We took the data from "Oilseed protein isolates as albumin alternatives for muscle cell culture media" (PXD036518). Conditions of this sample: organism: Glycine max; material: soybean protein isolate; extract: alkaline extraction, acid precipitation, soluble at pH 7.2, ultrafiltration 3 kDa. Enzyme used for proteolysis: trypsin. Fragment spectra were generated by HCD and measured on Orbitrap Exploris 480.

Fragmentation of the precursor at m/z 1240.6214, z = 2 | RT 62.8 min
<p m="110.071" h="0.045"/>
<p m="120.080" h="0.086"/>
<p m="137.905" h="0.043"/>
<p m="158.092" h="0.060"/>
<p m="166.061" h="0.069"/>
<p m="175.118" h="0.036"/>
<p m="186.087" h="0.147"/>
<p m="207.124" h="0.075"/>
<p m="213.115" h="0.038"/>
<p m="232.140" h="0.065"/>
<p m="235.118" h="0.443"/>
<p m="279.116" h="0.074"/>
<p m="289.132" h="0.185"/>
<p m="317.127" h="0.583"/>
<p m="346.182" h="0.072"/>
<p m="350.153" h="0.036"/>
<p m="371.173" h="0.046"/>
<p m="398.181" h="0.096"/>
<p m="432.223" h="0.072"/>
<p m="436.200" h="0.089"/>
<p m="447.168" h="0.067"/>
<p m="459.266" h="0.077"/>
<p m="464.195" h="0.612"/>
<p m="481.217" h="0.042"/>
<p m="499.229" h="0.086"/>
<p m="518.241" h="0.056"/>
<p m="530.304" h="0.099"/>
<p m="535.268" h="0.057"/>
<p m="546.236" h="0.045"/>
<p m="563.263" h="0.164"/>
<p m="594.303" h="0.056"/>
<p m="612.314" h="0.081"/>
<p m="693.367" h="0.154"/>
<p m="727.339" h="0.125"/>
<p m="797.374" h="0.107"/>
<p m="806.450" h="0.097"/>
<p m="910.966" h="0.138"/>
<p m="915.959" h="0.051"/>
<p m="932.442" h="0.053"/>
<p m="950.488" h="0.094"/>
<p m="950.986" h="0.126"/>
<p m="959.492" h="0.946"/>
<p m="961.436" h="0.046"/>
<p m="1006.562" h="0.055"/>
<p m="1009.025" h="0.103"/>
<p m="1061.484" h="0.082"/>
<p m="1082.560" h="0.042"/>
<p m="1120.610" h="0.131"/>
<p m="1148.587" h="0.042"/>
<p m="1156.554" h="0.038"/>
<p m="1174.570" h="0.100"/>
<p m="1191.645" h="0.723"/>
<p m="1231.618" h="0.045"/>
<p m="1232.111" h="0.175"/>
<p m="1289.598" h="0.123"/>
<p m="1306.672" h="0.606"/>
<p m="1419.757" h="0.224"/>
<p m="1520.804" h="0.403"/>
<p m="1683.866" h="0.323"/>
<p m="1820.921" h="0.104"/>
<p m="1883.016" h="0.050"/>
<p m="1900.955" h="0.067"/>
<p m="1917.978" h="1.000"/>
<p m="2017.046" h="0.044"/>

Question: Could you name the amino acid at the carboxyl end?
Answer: Arginine, written R.

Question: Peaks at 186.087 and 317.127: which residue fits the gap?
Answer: Here the gap is 131.040, a match for methionine (M) with its residue mass of 131.040.

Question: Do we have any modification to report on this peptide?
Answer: Yes. Modification(s): deamidation on N11.

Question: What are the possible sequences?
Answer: NAMFVPHYTLN(deam)ANSIIYALNGR
Estimated confidence: 99%
Other contenders: n/a

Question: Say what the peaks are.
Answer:
1917.978  y17
959.492  y17²⁺
1191.645  y11
464.195  b4
1306.672  y12
317.127  b3
235.118  int. PH
1520.804  y14
1683.866  y15
1419.757  y13
289.132  a3
1232.111  precursor-NH3²⁺
563.263  b5
693.367  y6
186.087  b2
910.966  y16²⁺
1120.610  y10
950.986  y17-NH3²⁺
727.339  int. PHYTLN(deam)
1289.598  b11
797.374  b7
1820.921  y16
1009.025  y18²⁺
1174.570  b10
530.304  y5
806.450  y7
398.181  int. PHY
950.488  y17-H2O²⁺
436.200  a4
499.229  int. PHYT
120.080  imm. F
1061.484  b9
612.314  int. PHYTL
459.266  y4
207.124  int. PH-CO
279.116  int. MF
346.182  y3
1900.955  y17-NH3
447.168  b4-NH3
232.140  y2
158.092  a2
535.268  a5
1006.562  y9
546.236  b5-NH3
1231.618  precursor-H2O²⁺
110.071  imm. H
2017.046  y18
1082.560  y19²⁺
1156.554  b10-H2O
350.153  int. AMF
175.118  y1

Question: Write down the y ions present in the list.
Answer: y1, y2, y3, y4, y5, y6, y7, y9, y10, y11, y12, y13, y14, y15, y16, y17, y18 and y19.

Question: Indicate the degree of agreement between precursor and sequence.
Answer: The error is -1.4 ppm relative to the theoretical m/z of 1240.6232.

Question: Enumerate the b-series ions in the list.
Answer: b2, b3, b4, b5, b7, b9, b10 and b11.

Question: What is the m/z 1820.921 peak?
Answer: The ion y16 gives the peak at m/z 1820.921; it corresponds to the last 16 residues (HYTLNANSIIYALNGR), charge 1+.